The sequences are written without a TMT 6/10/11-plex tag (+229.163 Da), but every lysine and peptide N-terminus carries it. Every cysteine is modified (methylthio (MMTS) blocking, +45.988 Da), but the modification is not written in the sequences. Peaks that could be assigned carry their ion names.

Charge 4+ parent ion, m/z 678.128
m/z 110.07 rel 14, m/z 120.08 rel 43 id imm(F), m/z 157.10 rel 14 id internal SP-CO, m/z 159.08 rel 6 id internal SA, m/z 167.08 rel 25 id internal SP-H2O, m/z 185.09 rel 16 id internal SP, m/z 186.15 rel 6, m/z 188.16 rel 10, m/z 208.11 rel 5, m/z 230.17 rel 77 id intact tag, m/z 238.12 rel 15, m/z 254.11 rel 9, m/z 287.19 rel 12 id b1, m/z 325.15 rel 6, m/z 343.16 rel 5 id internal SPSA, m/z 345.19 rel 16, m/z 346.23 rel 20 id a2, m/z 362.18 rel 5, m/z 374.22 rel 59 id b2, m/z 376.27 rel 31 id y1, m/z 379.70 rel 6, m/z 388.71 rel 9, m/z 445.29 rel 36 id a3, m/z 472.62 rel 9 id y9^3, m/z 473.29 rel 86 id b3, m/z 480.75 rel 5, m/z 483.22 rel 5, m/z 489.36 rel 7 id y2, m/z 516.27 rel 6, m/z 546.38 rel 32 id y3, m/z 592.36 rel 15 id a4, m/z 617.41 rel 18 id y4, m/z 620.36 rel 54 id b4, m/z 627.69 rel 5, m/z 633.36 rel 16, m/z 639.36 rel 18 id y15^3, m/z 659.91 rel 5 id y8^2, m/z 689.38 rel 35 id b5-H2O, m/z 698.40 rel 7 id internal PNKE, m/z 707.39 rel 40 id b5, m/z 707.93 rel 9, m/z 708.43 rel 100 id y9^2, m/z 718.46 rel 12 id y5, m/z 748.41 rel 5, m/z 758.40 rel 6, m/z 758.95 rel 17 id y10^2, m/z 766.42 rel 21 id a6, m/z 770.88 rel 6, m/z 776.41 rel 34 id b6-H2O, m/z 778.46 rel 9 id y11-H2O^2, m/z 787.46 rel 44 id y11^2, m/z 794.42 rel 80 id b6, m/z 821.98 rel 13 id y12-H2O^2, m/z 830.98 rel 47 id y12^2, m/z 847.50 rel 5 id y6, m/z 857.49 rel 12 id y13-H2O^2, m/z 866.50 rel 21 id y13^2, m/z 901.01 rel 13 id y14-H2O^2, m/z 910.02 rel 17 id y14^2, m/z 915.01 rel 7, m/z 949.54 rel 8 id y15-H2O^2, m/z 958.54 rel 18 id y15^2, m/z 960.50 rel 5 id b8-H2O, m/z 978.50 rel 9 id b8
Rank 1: GSVFSSPSASGTPNKETAGLK (confidence 99%)
Modifications: only the fixed ones; Monoisotopic mass: 2708.4953 Da; Explained intensity: 87%; Cleavages seen: 19 of 20; Protein: Non-muscle caldesmon (Cald1, Q62736); Species: Rattus norvegicus; Measured neutral mass: 2708.483 Da; Order not shown by the fragments: N14-K15

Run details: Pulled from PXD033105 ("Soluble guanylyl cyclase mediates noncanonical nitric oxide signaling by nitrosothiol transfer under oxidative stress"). Species listed for the study: Mus musculus and Rattus norvegicus. The study asks how soluble guanylyl cyclase (GC1) alpha subunit transfers nitrosothiols to other proteins (transnitrosation) under oxidative stress, including to oxidized thioredoxin 1 and RhoA. Cysteine S-nitrosation targets were identified by TMT-labelled quantitative proteomics with biotin-switch enrichment of modified peptides. Cleaved with trypsin. Spectra were acquired on Q Exactive HF.